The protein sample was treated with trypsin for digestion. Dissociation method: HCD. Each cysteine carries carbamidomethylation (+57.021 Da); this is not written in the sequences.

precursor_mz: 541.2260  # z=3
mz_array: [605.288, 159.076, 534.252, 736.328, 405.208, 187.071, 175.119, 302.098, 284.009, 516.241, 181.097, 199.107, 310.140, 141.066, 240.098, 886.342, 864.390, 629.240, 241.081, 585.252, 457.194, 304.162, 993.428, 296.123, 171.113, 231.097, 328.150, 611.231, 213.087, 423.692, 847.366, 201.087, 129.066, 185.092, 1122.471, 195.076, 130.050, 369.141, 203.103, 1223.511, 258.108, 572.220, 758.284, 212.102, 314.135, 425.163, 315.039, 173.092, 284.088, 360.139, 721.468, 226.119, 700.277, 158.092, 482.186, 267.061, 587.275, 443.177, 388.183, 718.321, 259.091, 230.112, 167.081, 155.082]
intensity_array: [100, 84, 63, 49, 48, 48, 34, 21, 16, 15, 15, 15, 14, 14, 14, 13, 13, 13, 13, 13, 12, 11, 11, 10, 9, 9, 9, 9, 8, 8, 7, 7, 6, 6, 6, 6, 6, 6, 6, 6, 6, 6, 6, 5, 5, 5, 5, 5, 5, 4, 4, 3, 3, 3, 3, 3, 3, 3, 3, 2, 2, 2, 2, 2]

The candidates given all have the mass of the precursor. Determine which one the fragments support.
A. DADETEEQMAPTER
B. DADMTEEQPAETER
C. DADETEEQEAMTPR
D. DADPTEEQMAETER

It is D, DADPTEEQMAETER.

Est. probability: 0.99
Annotation:
158.092,y1-NH3
159.076,a2
171.113,internal PT-CO
173.092,internal AE-CO
175.119,y1
181.097,internal PT-H2O
185.092,internal DP-CO
187.071,b2
199.107,internal PT
201.087,internal AE
203.103,internal TE-CO
213.087,internal DP
230.112,internal EQ-CO
231.097,internal TE
240.098,internal EQ-H2O
241.081,internal EE-H2O
258.108,internal EQ
259.091,internal EE
284.088,b3-H2O
296.123,internal DPT-H2O
302.098,b3
304.162,y2
310.140,internal PTE-H2O
314.135,internal DPT
328.150,internal PTE
360.139,internal TEE
388.183,y3-NH3
405.208,y3
423.692,y7-H2O++
443.177,internal DPTE
457.194,internal PTEE
482.186,b5-H2O
516.241,y4-H2O
534.252,y4
585.252,internal PTEEQ
587.275,y5-H2O
605.288,y5
611.231,b6-H2O
629.240,b6
718.321,y6-H2O
736.328,y6
758.284,b7
847.366,y7-NH3
864.390,y7
886.342,b8
993.428,y8
1122.471,y9
1223.511,y10